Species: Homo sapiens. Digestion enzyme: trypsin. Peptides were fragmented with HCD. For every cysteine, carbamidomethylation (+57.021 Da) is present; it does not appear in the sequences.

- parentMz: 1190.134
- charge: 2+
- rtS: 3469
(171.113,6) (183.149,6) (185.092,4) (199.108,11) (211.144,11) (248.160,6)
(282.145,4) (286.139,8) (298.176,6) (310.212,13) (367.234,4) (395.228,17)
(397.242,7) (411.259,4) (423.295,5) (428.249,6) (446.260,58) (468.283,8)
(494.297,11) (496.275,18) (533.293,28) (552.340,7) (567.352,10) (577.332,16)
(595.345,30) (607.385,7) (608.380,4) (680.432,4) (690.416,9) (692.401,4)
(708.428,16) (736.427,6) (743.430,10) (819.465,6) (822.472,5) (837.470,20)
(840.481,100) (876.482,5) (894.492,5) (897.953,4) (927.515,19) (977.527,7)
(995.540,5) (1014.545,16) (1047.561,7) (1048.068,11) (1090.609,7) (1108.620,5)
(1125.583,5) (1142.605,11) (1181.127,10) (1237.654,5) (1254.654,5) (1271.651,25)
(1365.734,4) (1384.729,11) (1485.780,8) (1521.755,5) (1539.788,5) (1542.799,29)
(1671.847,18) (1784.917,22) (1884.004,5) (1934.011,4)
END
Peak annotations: y2 at 248.160; y4 at 446.260; y5 at 533.293; y7 at 743.430; y8 at 840.481; y9 at 927.515; y10 at 1014.545; y11 at 1142.605; y12 at 1271.651; y13 at 1384.729; y14 at 1485.780; y15 at 1542.799; y16 at 1671.847; y17 at 1784.917; y18 at 1884.004; y20^2 at 1047.561; b2 at 199.108; b3 at 286.139; b5 at 496.275; b6 at 595.345; b7 at 708.428; b8 at 837.470; b9 at 894.492; b10 at 995.540; b11 at 1108.620; b13 at 1365.734; b15 at 1539.788; b19 at 1934.011; y4-H2O at 428.249; y8-H2O at 822.472; y11-NH3 at 1125.583; b6-H2O at 577.332; b7-H2O at 690.416; b8-H2O at 819.465; b9-H2O at 876.482; b10-H2O at 977.527; b11-H2O at 1090.609; a2 at 171.113; a5 at 468.283; a6 at 567.352; a7 at 680.432; precursor-H2O^2 at 1181.127; int. PL-CO at 183.149; int. PS at 185.092; int. PL at 211.144; int. PSP at 282.145; int. SPL at 298.176; int. PLV at 310.212; int. PSPL at 395.228; int. SPLV at 397.242; int. PLVL at 423.295; int. PSPLV at 494.297; int. PLVLE at 552.340; int. PSPLVL at 607.385; y20^2 13C at 1048.068
Plausible peptides:
- TPSPLVLEGTIEQSSPPLSPTTK	0.98
Chemical formula: C105H175N25O37 | Calculated monoisotopic mass: 2378.2581 Da | Protein's organism: Homo sapiens | Observed mass: 2378.253 Da | Residues whose order the peaks leave open: T1-P2, P4-L5, P17-L18, P20-T21, T22-K23